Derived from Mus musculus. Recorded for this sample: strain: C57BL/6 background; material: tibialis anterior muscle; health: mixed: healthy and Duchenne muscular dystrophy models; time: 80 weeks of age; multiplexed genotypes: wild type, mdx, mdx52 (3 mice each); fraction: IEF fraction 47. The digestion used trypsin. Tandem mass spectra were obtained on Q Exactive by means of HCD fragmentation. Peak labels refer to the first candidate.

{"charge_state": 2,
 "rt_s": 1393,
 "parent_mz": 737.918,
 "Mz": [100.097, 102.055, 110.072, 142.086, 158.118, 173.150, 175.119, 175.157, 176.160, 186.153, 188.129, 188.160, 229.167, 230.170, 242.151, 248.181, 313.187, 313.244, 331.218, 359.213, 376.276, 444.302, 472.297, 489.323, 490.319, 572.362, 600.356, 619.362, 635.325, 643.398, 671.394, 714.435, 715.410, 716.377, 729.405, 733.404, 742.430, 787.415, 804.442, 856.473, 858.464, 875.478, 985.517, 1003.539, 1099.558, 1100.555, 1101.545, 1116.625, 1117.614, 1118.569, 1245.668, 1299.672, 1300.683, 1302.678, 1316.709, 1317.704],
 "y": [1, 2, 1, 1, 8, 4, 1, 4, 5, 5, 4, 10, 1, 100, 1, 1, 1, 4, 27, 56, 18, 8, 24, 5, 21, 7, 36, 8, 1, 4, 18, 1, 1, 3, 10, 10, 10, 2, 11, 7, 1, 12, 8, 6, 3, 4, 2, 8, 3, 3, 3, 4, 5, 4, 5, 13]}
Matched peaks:
376.28 y1
490.32 y2
619.36 y3
733.40 y4
804.44 y5
875.48 y6
1003.54 y7
1116.63 y8
359.21 b1
472.30 b2
600.36 b3
671.39 b4
742.43 b5
856.47 b6
985.52 b7
1099.56 b8
716.38 y4-NH3
787.42 y5-NH3
331.22 a1
444.30 a2
572.36 a3
643.40 a4
714.44 a5
729.41 precursor-NH3^2
242.15 internal-LQ
313.19 internal-LQA
102.06 E immonium
230.17 cleaved tag
1100.56 b8 iso1
Best candidate: (tmt)-ELQAANENK(tmt)
Confidence: 0.99
Alternative assignments: nothing close
Backbone bonds with an ion: 8 of 8
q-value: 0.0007
Protein: Switch-associated protein 70 (Swap70, Q6A028)
Organism: Mus musculus
Residues whose order the peaks leave open: none